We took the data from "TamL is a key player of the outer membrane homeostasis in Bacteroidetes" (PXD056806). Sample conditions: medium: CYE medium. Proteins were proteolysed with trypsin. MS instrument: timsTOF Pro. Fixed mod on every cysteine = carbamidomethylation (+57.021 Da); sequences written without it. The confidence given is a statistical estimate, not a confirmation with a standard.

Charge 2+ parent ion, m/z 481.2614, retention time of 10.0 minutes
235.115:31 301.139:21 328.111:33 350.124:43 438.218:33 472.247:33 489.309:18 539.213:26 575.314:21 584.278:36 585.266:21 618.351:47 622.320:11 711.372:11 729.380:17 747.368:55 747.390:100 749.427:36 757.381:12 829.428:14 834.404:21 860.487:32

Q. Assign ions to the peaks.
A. y4 = 489.309, y5 = 618.351, y6-18 = 729.380, y6 = 747.390, y7 = 860.487

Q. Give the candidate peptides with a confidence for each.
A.
1. TLEEDVKK, confident, 99%

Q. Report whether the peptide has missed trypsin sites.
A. missed=1; after K7.

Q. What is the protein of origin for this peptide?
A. Pantothenate synthetase (panC, A0A1M5R6N5), residues 84 to 91.